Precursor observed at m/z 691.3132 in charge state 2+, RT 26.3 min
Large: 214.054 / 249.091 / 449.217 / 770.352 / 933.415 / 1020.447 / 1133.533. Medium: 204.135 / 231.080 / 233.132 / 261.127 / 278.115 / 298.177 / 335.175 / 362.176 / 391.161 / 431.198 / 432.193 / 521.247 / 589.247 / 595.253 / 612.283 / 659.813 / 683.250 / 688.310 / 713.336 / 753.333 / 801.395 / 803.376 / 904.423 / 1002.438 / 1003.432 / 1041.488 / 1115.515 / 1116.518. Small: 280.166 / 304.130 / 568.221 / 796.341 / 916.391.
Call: TM[Oxidation]LSYGTYNMGK - 99%
Modifications: oxidation on M2
Theoretical neutral mass: 1380.6054 Da
Precursor mass error: +4.7 ppm
Bond coverage: 7 of 11
Protein match: Basic juvenile hormone-suppressible protein 1 (LOC113509921, A0A6J1WF64)
Residues: 403-414
Species: Galleria mellonella
Neutral mass: 1380.612 Da
What each peak is:
204.135  y2
231.080  b2-H2O
233.132  internal M[Oxidation]L-CO
249.091  b2
261.127  internal M[Oxidation]L
278.115  internal YN
298.177  b3-CH4SO
335.175  y3
362.176  b3
431.198  b4-H2O
432.193  y4-NH3
449.217  y4
595.253  y5-NH3
612.283  y5
713.336  y6
753.333  y7-NH3
916.391  y8-NH3
1002.438  y9-H2O
1020.447  y9
1115.515  y10-H2O
1133.533  y10

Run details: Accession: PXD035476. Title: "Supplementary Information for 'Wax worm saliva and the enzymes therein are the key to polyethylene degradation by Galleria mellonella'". Sample source (organism): Galleria mellonella. Protease: trypsin. Source instrument: Q Exactive HF.